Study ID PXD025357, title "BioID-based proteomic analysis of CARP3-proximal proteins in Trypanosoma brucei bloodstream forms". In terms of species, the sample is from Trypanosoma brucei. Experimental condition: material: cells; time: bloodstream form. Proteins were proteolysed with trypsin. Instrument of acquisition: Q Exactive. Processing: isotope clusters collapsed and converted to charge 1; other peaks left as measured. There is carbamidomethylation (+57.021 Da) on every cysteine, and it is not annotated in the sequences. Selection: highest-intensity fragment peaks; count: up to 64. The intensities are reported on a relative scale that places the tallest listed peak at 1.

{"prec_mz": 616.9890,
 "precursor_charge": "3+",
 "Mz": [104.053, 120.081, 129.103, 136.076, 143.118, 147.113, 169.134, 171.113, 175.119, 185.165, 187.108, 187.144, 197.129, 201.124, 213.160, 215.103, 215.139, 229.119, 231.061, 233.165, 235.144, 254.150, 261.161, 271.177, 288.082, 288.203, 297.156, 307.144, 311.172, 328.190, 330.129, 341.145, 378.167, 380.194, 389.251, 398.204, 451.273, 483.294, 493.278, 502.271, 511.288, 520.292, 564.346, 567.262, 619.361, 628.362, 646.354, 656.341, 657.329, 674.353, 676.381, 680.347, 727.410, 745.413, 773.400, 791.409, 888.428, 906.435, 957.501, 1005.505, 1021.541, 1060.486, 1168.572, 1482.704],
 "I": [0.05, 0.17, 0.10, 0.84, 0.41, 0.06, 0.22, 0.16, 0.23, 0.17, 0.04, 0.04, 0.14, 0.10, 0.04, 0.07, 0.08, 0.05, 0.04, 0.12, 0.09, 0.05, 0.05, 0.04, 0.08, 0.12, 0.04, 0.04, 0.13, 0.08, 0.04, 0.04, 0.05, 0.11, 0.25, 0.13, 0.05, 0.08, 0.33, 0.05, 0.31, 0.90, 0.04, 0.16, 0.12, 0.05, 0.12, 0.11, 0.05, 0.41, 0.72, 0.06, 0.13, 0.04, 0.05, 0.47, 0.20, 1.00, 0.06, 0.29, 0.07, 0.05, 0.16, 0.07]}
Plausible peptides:
1. AVPVGGSIYVDDGVMTLR	0.98
Error: +0.0 ppm
Share of listed intensity explained: 71%
Cleavages seen: 11 of 17
Taxon: Trypanosoma brucei
Neutral mass: 1847.945 Da
Order not shown by the fragments: A1-V2, P3-I8
Fragment annotation:
| m/z | ion |
|---|---|
| 104.05 | immonium M |
| 136.08 | immonium Y |
| 143.12 | a2 |
| 169.13 | int VP-CO |
| 171.11 | b2 |
| 175.12 | y1 |
| 187.11 | int VD-CO |
| 187.14 | int TL-CO |
| 197.13 | int VP |
| 201.12 | int SI |
| 215.10 | int VD |
| 215.14 | int TL |
| 231.06 | int DD |
| 254.15 | int PVG |
| 271.18 | y2-NH3 |
| 288.08 | int DDG |
| 288.20 | y2 |
| 311.17 | int PVGG |
| 330.13 | int VDD |
| 378.17 | int YVD |
| 389.25 | y3 |
| 398.20 | int PVGGS |
| 511.29 | int PVGGSI |
| 520.29 | y4 |
| 619.36 | y5 |
| 676.38 | y6 |
| 773.40 | y7-H2O |
| 791.41 | y7 |
| 888.43 | y8-H2O |
| 906.44 | y8 |
| 1005.51 | y9 |
| 1168.57 | y10 |